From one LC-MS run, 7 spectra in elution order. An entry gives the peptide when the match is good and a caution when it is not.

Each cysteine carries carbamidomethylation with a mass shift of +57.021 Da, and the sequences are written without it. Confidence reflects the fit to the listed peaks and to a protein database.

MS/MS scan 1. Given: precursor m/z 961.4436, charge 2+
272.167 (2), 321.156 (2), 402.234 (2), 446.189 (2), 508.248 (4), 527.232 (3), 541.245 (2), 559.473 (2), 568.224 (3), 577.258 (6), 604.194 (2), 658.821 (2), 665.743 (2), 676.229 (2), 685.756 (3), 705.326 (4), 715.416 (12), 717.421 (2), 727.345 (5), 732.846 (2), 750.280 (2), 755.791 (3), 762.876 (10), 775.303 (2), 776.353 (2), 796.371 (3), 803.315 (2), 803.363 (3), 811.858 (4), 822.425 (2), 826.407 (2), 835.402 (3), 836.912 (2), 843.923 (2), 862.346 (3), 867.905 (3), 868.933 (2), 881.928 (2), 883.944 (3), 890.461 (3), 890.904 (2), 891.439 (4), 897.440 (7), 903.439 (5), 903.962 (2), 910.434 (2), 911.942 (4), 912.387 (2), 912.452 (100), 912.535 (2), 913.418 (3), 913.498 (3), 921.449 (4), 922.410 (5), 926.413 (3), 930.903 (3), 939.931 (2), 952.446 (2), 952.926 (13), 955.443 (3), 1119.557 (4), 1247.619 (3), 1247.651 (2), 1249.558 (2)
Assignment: AVEAHS[+79.9663]GASTTDSSLRPR
Match confidence: fairly confident, 90%
Error: +1.9 ppm
Observed mass: 1920.873 Da
Residues the ladder does not order: A1-E3, G7-A8, S9-D12, S13-R16, P17-R18
Fragment annotation: 272.17: y2 | 508.25: b5 | 577.26: b6-H3PO4 | 658.82: y13-H3PO4(2+) | 705.33: b8-H3PO4 | 715.42: y6 | 727.35: y14-H3PO4(2+) | 762.88: y15-H3PO4(2+) | 775.30: a8 | 776.35: y14(2+) | 803.32: b8 | 803.36: y15-NH3(2+) | 811.86: y15(2+) | 912.45: parent-H3PO4(2+) | 913.50: y8-H2O | 952.45: parent-H2O(2+) | 952.93: parent-NH3(2+) | 1119.56: y10 | 1247.62: y12

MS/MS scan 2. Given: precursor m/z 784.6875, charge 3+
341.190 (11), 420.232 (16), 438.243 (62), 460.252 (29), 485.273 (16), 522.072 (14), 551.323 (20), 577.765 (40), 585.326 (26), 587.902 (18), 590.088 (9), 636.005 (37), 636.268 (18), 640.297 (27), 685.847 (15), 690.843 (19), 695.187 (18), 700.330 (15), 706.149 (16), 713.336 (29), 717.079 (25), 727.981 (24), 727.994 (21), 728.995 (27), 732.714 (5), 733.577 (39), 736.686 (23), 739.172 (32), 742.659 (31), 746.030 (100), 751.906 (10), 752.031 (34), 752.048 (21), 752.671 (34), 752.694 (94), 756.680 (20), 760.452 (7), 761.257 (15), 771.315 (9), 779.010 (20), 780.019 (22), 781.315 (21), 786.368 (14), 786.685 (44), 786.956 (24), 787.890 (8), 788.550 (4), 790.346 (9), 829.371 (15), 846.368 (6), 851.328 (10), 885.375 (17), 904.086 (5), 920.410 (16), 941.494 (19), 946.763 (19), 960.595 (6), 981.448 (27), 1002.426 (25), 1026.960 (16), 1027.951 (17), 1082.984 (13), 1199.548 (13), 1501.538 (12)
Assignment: VAENVADKNEEPS[+79.9663]SNHIPHGK
Match confidence: tentative, 50%
Other contenders: VAENVADKNEEPSS[+79.9663]NHIPHGK (tentative, 40%)
The doubt is over which residue is modified.
Observed mass: 2351.041 Da
Fragment annotation (first sequence): 341.19: y3 | 420.23: y4-H2O | 438.24: y4 | 551.32: y5 | 640.30: b12-NH3(2+) | 727.98: y19(3+) | 752.03: parent-H3PO4(3+) | 779.01: parent-NH3(3+) | 920.41: y16(2+) | 1026.96: y18(2+) | 1082.98: y19-NH3(2+) | 1199.55: b11

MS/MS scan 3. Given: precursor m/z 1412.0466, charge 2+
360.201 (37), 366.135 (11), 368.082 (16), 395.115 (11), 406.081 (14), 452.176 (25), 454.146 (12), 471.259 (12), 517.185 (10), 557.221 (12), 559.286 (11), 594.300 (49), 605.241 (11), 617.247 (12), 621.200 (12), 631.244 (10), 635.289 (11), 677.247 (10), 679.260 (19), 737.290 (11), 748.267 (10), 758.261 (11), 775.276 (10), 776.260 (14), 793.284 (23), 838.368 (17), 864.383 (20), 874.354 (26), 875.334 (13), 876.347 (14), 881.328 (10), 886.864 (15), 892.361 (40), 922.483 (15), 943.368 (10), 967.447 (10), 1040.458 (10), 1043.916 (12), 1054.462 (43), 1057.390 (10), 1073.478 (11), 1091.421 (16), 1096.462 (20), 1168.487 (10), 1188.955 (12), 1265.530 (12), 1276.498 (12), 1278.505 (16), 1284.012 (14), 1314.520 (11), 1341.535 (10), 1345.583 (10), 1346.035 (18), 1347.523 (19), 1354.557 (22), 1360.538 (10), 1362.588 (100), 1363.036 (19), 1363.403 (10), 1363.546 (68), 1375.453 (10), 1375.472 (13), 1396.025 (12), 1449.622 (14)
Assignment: GTSDSSSGNVS[+79.9663]EGESPPDSQEDSFQGR
Match confidence: leaning, 70%
Other contenders: GTSDSSSGNVSEGES[+79.9663]PPDSQEDSFQGR (doubtful, 15%)
The doubt is over which residue is modified.
Observed mass: 2822.079 Da
Fragment annotation (first sequence): 360.20: y3 | 517.19: b6-H2O | 557.22: int(PDSQE) | 594.30: y5 | 679.26: b8 | 775.28: b9-H2O | 776.26: b9-NH3 | 793.28: b9 | 838.37: y7 | 874.35: b10-H2O | 875.33: b10-NH3 | 892.36: b10 | 1168.49: y10 | 1265.53: y11 | 1276.50: b14-H3PO4 | 1284.01: y25-H3PO4(2+) | 1345.58: y12-NH3 | 1362.59: y12 | 1363.04: parent-H3PO4(2+) | 1449.62: y13

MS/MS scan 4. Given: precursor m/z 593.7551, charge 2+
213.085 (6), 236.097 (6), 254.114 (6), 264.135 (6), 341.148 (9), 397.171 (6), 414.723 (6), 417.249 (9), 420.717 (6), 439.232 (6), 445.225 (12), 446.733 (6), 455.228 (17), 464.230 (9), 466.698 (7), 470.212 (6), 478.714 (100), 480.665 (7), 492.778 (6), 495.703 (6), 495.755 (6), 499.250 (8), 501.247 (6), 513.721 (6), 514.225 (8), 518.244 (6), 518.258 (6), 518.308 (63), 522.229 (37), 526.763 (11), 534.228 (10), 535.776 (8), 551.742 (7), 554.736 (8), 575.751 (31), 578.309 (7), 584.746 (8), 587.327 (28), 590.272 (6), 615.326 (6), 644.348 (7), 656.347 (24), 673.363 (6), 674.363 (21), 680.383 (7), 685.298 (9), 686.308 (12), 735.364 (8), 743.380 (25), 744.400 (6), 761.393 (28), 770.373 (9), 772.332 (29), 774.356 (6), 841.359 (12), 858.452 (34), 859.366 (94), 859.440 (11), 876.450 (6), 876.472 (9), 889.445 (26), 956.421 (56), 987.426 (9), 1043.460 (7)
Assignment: [+42.0106]-TSPSSS[+79.9663]PVFR
Match confidence: confident, 98%
Error: -9.3 ppm
Observed mass: 1185.496 Da
Residues the ladder does not order: P7-R10
Fragment annotation: 213.09: b2-H2O | 397.17: b4-H2O | 478.71: y8(2+) | 513.72: y9-NH3(2+) | 514.23: y9-NH3(2+) M+1 | 518.31: y4 | 522.23: y9(2+) | 584.75: parent-H2O(2+) | 587.33: y5-H3PO4 | 674.36: y6-H3PO4 | 685.30: y5 | 761.39: y7-H3PO4 | 772.33: y6 | 841.36: y7-H2O | 858.45: y8-H3PO4 | 859.37: y7 | 956.42: y8 | 1043.46: y9

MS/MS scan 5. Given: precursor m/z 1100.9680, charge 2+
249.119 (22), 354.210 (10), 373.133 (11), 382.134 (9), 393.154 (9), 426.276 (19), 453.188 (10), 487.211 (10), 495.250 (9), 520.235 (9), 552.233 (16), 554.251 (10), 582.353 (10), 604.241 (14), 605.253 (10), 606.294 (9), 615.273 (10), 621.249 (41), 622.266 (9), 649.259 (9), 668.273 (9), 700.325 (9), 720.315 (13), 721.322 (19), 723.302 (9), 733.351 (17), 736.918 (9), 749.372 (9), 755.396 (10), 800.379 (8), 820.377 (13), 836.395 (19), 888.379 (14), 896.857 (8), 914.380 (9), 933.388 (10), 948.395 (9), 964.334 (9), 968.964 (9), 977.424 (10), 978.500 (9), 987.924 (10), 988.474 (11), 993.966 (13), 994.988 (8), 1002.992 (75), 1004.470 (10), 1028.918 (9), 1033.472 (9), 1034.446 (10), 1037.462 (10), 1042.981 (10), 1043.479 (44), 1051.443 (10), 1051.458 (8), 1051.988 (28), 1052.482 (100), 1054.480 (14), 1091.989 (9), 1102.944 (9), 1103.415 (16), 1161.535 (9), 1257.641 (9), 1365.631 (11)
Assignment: TFSESSVWSQQSS[+79.9663]RPS[+79.9663]LK
Match confidence: tentative, 60%
Other contenders: TFSESSVWSQQS[+79.9663]SRPS[+79.9663]LK (doubtful, 20%)
The doubt is over which residue is modified.
Observed mass: 2199.921 Da
Fragment annotation (first sequence): 249.12: b2 | 426.28: y4-H3PO4 | 552.23: b5 | 621.25: b6-H2O | 720.32: b7-H2O | 723.30: y11-H2O(2+) | 749.37: y6-H3PO4 | 836.40: y7-H3PO4 | 933.39: y15(2+) | 1051.99: parent-H3PO4(2+) | 1365.63: y11-H3PO4

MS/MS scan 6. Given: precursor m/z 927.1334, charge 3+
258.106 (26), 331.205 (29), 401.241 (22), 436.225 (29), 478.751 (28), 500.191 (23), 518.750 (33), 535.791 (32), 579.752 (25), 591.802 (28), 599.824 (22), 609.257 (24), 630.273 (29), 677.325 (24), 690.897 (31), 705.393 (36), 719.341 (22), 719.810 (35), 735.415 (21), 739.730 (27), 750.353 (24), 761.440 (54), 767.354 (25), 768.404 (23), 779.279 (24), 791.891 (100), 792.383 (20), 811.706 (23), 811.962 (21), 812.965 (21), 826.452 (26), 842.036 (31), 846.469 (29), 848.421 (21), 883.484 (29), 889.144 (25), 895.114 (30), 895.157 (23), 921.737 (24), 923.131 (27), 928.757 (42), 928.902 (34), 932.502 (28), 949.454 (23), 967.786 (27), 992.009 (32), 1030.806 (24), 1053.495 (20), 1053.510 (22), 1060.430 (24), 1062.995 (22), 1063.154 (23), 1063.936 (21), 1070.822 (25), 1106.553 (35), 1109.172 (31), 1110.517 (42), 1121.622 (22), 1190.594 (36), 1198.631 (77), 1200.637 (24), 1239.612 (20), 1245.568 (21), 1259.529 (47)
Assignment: ISTVAVQSVNAGAPLITSTS[+79.9663]PTTATSPK
Match confidence: doubtful, 25%
Other contenders: ISTVAVQSVNAGAPLITSTSPTTATS[+79.9663]PK (doubtful, 10%); ISTVAVQSVNAGAPLITS[+79.9663]TSPTTATSPK (doubtful, 10%)
The doubt is over which residue is modified.
Observed mass: 2778.378 Da
Fragment annotation (first sequence): 401.24: b4 | 436.23: y9-H3PO4(2+) | 677.33: y13-H2O(2+) | 992.01: y21-H3PO4(2+) | 1198.63: b13 | 1239.61: y25(2+)

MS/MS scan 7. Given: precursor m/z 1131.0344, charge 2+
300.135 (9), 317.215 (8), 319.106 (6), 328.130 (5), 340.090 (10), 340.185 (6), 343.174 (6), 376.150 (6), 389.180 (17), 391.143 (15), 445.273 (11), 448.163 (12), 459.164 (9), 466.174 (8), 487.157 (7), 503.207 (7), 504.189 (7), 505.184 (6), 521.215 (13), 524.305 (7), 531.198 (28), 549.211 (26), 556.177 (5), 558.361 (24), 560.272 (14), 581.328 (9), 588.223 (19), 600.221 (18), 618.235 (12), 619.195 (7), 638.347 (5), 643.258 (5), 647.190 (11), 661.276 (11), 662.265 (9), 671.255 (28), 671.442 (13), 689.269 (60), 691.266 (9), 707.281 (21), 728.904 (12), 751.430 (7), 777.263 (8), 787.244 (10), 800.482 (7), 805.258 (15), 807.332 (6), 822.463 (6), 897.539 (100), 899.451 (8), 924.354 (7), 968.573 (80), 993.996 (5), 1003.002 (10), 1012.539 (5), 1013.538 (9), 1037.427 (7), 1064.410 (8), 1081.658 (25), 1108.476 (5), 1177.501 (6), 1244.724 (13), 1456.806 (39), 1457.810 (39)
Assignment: AST[+79.9663]FCGTPDYIAPEILQGLK
Match confidence: tentative, 50%
Other contenders: AS[+79.9663]TFCGTPDYIAPEILQGLK (tentative, 50%)
The doubt is over which residue is modified.
Observed mass: 2260.054 Da
Fragment annotation (first sequence): 317.22: y3 | 319.11: int(CGT) | 340.09: b3 | 340.19: int(PEI) | 376.15: int(PDY) | 389.18: b4-H3PO4 | 445.27: y4 | 459.16: a4 | 466.17: int(FCGT) | 487.16: b4 | 549.21: b5-H3PO4 | 558.36: y5 | 560.27: int(PDYIA) | 581.33: int(PEILQ) | 619.20: a5 | 638.35: int(PEILQG) | 647.19: b5 | 671.44: y6 | 707.28: b7-H3PO4 | 728.90: y13(2+) | 777.26: a7 | 787.24: b7-H2O | 800.48: y7 | 805.26: b7 | 897.54: y8 | 968.57: y9 | 1003.00: y18-H3PO4(2+) | 1081.66: y10 | 1244.72: y11 | 1456.81: y13 | 1457.81: y13 M+1

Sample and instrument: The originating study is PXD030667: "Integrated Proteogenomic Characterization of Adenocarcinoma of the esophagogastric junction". Sample origin: Homo sapiens. Tissue ground in liquid nitrogen, Triton X-100 lysis, TCA precipitation, trypsin digestion; IMAC phosphopeptide enrichment for phosphoproteome; nanoElute nanoLC on 25 cm C18 column, timsTOF Pro in PASEF mode. Digestion enzyme: trypsin.